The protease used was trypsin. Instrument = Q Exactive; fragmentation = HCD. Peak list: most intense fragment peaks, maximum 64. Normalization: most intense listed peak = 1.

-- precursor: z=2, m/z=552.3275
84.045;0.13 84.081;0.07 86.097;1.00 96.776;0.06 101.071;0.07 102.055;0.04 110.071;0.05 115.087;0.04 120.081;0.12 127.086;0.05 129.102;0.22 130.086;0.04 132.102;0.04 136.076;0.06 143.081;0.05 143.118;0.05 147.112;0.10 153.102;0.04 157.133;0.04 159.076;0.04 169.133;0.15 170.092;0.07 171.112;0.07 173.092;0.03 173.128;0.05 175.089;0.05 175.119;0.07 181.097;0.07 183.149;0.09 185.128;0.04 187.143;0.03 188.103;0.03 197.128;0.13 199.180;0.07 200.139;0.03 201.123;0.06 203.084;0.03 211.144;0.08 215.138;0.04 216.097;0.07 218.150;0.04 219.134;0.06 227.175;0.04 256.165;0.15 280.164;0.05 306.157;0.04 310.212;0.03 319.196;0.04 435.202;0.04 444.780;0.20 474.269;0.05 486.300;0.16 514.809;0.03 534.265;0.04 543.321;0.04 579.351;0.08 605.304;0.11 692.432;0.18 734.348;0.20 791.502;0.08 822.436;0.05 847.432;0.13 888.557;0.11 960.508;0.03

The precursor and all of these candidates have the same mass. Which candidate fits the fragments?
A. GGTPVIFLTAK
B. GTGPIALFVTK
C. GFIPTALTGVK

A - GGTPVIFLTAK.

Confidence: confident
Identified fragments: y1 +K (147.112), y2 +A (218.150), y3 +T (319.196), y5 +FL (579.351), y6 +I (692.432), y7 +V (791.502), y8 +P (888.557), y8^2 (444.780), b3 +GGT (216.097), y1-H2O (129.102), y1-NH3 (130.086), y2-H2O (200.139), y2-NH3 (201.123), y9-H2O^2 (486.300), y10-H2O^2 (514.809), a3 (188.103), p-H2O^2 (543.321), GT internal (159.076), PV-CO internal (169.133), TA internal (173.092), LT-CO internal (187.143), PV internal (197.128), LT internal (215.138), PVI internal (310.212), immonium K-NH3 (84.081), immonium L/I (86.097), immonium F (120.081)